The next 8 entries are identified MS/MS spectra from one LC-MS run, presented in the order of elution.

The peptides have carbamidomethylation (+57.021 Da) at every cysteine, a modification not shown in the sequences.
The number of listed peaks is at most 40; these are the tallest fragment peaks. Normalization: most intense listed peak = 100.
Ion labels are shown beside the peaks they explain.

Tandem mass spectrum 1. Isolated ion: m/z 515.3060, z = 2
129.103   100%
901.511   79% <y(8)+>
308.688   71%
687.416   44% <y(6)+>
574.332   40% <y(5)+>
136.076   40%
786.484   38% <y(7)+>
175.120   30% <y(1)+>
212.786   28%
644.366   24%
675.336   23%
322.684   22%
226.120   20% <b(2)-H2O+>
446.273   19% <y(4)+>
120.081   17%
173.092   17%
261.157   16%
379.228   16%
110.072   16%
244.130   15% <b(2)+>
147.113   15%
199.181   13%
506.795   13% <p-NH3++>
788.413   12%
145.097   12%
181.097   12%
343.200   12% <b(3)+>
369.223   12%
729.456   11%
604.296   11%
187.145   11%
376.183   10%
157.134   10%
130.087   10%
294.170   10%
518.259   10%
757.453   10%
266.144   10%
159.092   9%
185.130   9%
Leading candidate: KDVLQSLAR (firm, 99%)
Protein match: Uncharacterized protein isoform X1 (zgc:101699, A0AC58JIQ7)
Organism: Danio rerio

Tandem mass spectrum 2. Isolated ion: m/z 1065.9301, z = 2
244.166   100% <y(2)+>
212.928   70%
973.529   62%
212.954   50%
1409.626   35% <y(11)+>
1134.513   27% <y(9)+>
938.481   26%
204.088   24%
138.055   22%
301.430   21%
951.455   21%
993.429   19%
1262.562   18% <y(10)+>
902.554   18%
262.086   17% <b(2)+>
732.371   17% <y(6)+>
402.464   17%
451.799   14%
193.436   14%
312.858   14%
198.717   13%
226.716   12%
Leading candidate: TCDDTEFQCQNSQCIPK (good, 90%)
Protein match: Low-density lipoprotein receptor-related protein 1 isoform X1 (lrp1ab, A0A8M9PTJ2)
Organism: Danio rerio

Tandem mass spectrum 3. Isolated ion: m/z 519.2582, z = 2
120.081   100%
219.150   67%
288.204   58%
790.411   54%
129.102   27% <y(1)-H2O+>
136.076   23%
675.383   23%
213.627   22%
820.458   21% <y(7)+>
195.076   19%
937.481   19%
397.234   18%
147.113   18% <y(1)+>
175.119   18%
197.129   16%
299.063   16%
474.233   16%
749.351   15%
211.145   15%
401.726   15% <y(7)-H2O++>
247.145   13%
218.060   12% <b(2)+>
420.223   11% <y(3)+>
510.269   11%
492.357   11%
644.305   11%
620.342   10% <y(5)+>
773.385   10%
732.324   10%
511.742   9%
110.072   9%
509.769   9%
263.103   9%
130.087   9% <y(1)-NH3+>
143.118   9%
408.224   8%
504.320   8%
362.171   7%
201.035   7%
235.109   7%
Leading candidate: GCSLTVWSK (good, 90%)

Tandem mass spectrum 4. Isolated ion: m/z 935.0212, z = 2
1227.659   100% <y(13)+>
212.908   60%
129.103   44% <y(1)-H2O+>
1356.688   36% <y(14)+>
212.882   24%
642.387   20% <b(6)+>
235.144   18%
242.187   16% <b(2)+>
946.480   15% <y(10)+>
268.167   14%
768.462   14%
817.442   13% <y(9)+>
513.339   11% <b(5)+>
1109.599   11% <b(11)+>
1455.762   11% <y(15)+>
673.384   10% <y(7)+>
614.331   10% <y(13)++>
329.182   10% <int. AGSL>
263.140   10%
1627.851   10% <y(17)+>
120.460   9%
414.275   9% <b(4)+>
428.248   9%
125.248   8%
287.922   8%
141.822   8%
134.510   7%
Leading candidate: IKTAVEPALEGSPTAGSLK (good, 90%)
Protein match: Apolipoprotein A-II (apoa2, B3DFP9)
Organism: Danio rerio

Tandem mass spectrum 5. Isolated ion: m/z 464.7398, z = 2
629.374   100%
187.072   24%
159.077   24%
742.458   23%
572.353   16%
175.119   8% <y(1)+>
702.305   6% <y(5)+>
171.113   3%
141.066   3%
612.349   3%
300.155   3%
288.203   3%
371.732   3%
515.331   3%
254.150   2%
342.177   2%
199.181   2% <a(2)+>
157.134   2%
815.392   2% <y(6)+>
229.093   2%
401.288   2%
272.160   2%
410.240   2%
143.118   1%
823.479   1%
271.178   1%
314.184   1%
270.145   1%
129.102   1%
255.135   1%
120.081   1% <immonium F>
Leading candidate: ILGCFYR (good, 85%)
Protein match: RRP12-like protein (rrp12, Q4KMF4)
Organism: Danio rerio

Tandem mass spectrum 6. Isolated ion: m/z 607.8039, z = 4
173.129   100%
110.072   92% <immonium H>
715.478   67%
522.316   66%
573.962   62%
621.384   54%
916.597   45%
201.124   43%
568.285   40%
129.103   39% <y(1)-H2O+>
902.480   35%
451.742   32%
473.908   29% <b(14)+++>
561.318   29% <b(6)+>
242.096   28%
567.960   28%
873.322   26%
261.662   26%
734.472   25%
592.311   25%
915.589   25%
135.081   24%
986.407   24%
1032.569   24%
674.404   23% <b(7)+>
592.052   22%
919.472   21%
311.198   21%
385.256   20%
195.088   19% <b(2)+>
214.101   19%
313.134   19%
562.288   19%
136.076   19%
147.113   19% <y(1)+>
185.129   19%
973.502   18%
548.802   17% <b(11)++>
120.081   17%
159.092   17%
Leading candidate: HGPVGLIHVDAHADTSDM[Oxidation]ILGEK (good, 90%)
Protein match: Agmatinase, mitochondrial (agmat, Q08C97)
Organism: Danio rerio

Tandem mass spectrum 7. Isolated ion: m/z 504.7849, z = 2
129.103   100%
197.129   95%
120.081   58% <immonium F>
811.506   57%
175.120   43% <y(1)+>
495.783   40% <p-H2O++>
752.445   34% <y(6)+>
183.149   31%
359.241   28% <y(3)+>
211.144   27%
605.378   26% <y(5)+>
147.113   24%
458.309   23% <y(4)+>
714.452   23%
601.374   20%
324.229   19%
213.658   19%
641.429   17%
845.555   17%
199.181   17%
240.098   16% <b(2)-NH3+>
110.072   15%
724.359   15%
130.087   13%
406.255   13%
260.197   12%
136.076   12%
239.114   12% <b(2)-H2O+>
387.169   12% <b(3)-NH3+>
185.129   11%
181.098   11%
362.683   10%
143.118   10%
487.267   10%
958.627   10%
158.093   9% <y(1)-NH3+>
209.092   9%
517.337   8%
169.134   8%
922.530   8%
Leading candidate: QQFFVALR (firm, 99%)
Protein match: Epidermal growth factor receptor substrate 15 isoform X1 (eps15, A0ACD6B674)
Organism: Danio rerio

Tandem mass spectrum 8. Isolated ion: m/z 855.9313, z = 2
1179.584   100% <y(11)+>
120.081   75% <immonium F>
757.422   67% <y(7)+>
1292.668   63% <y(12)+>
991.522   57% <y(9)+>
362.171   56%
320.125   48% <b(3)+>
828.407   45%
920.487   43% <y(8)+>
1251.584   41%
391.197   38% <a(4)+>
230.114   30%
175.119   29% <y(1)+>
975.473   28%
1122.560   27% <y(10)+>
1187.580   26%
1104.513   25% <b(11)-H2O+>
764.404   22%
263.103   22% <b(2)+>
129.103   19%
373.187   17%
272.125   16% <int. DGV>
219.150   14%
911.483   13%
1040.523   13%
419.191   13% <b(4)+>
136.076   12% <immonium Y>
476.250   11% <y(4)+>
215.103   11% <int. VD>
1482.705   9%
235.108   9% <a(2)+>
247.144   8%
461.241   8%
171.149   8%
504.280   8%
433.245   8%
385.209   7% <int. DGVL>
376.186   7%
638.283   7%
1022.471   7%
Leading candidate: FDGVLGMAYPAISVDR (firm, 99%)
Protein match: Napsin-A precursor (napsa, Q6PGT7)
Organism: Danio rerio

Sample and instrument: Sample species: Danio rerio. The protease used was trypsin. The instrument was Q Exactive HF, and the fragmentation method was HCD.